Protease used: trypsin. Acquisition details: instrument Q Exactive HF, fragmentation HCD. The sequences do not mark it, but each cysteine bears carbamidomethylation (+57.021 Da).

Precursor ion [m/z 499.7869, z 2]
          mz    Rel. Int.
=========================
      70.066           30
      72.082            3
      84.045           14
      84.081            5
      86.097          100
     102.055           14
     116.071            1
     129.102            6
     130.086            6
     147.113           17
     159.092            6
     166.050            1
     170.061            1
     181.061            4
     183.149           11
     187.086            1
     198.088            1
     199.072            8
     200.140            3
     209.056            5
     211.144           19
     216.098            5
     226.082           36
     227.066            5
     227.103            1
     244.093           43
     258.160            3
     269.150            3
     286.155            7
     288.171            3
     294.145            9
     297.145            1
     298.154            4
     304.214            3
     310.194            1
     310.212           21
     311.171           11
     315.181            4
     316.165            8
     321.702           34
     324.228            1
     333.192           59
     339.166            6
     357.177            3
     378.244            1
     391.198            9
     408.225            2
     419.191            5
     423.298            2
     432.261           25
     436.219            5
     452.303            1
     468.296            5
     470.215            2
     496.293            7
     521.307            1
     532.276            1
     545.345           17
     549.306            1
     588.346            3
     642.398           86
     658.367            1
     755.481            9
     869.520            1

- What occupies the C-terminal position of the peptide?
  That is lysine (K).

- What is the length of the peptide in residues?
  Number of residues: 8.

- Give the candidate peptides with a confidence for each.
  #1 ENLPLVWK (0.99)

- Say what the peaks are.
  imm P 70.066; imm V 72.082; imm E-H2O 84.045; imm K-NH3 84.081; imm L/I 86.097; a1 102.055; y1-H2O 129.102; y1-NH3 130.086; y1 147.113; imm W 159.092; int LP-CO 183.149; int LP 211.144; a2 216.098; b2-H2O 226.082; b2-NH3 227.066; b2 244.093; int VW-CO 258.160; int VW 286.155; int PLV 310.212; y2-H2O 315.181; y2-NH3 316.165; y5 2+ 321.702; int LPL 324.228; y2 333.192; b3-H2O 339.166; b3 357.177; y6 2+ 378.244; int LPLV 423.298; y3 432.261; b4-H2O 436.219; int PLVW 496.293; y4 545.345; b5-H2O 549.306; y5 642.398; y6 755.481; y7 869.520

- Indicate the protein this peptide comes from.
  Aldehyde decarbonylase (sll0208, Q55688), residues 172 to 179.

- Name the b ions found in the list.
  b2 and b3.